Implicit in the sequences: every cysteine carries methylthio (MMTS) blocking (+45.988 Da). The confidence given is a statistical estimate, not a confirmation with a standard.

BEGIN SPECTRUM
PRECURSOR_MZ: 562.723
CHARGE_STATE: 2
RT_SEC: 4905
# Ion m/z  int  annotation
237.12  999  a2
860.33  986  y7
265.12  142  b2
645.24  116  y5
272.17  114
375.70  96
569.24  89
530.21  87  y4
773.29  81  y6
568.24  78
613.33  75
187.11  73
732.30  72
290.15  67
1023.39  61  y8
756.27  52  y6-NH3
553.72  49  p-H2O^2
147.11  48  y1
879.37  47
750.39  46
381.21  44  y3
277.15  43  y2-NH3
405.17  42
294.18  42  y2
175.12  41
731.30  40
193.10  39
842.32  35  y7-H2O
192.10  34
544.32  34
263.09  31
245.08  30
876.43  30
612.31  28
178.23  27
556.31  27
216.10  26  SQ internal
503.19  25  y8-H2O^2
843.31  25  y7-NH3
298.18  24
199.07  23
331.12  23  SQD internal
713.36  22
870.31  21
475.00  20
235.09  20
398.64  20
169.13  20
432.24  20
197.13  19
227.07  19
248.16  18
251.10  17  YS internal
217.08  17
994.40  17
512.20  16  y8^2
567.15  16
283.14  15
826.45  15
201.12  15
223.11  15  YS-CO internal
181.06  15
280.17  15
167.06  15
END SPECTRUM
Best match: TYSQDCSFK [very strong]
From protein: Protein polybromo-1 (Pbrm1, Q8BSQ9) | Position in protein: 946-954

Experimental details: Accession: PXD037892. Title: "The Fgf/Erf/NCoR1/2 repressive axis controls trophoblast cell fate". Sample: Mus musculus. The sample: strain: TSGFP trophoblast stem cell line; material: trophoblast stem cells; genotype: Tbl1x-3xFlag overexpression; treatment: PD0325901; dose: 3 µM; extract: anti-FLAG co-immunoprecipitation of nuclear extract, on-bead digest; method: Orbitrap Fusion Lumos. The proteins were cleaved with trypsin. Ion dissociation was performed by HCD.